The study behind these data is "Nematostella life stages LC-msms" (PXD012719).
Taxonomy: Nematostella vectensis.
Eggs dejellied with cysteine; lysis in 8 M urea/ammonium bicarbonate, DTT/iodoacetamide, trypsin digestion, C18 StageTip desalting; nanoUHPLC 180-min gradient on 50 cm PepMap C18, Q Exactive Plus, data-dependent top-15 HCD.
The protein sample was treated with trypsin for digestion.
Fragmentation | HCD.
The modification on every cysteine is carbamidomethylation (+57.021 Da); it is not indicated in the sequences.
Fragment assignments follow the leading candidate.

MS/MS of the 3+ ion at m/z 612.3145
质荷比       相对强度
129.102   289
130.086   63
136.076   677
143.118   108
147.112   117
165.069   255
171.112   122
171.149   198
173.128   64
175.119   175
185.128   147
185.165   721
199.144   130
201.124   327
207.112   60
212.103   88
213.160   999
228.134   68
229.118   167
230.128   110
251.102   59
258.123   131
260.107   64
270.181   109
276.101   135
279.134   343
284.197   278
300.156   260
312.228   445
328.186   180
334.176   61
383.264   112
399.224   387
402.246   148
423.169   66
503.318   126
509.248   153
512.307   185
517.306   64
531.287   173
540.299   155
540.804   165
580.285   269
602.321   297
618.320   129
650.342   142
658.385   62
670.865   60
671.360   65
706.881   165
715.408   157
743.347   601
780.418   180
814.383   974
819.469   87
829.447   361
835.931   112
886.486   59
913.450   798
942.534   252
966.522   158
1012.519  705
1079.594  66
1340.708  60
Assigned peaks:
175.119 → y1 +R
402.246 → y4 +VGA
531.287 → y5 +E
602.321 → y6 +A
715.408 → y7 +I
829.447 → y8 +N
942.534 → y9 +L
1079.594 → y10 +H
540.299 → y10++
650.342 → y12++ +GY
706.881 → y13++ +L
780.418 → y14++ +F
276.101 → b2 +M(ox)Q
423.169 → b3 +F
835.931 → y15-NH3++
212.103 → b2-CH4SO
228.134 → int VGA
300.156 → int AEV
334.176 → int LGY
136.076 → imm Y
540.804 → y10++ 13C
Hits:
1. M(ox)QFLGYHLNIAEVGAR (0.99)
Mods: oxidation on M1
Elemental formula: C82H127N23O23S
Calculated mass: 1833.9196 Da
Mass error: +1.1 ppm
Intensity explained: 27%
Bonds covered: 11 of 15
Protein: Vitellogenin (NEMVEDRAFT_v1g205229, A7S177)
Location: 752-767
Order not shown by the fragments: M1-Q2, G5-Y6, V13-A15